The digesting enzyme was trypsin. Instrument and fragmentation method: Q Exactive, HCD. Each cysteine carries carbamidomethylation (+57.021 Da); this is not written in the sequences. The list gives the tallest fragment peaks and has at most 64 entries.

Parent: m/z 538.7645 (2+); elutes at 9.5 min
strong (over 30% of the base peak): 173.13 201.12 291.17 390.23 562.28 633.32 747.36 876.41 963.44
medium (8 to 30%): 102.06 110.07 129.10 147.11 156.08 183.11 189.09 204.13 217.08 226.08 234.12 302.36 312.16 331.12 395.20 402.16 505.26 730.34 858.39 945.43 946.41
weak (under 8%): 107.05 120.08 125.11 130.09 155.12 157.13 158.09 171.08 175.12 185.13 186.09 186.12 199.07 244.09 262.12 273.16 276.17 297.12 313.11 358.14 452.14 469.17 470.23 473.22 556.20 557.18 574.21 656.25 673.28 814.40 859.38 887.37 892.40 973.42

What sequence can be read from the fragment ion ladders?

The precursor m/z of 538.7645 at charge 2+ translates to a neutral mass of 1075.514 Da.

The y ladder begins at 19.018 (water plus a proton) and is read from the C-terminus:
y1 147.11: +128.09 = K
y2 204.13: +57.02 = G
y3 291.17: +87.04 = S
y4 390.23: +99.06 = V
y5 505.26: +115.03 = D
y6 562.28: +57.02 = G
y7 633.32: +71.04 = A
y8 747.36: +114.04 = N
y9 876.41: +129.05 = E
y10 963.44: +87.03 = S
From the end of the y ladder to the whole peptide (MH+): 113.08 = L/I

The spectrum matches ISENAGDVSGK, whose calculated mass is 1075.515 Da. The steps do not tell L from I, so the letters chosen there are not shown by the ladders.

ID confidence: near certain
Marked peaks:
y1 147.11
y2 204.13
y3 291.17
y4 390.23
y5 505.26
y6 562.28
y7 633.32
y8 747.36
y9 876.41
y10 963.44
b2 201.12
y1-H2O 129.10
y1-NH3 130.09
y2-H2O 186.12
y3-H2O 273.16
y8-NH3 730.34
y9-H2O 858.39
y9-NH3 859.38
y10-H2O 945.43
y10-NH3 946.41
y10-H2O^2+ 473.22
b2-H2O 183.11
b3-H2O 312.16
a2 173.13
NA-CO internal 158.09
NA internal 186.09
SE-CO internal 189.09
SE-H2O internal 199.07
SE internal 217.08
EN-H2O internal 226.08
EN internal 244.09
SEN-H2O internal 313.11
SEN internal 331.12
NAGD internal 358.14
SENA internal 402.16
imm(E) 102.06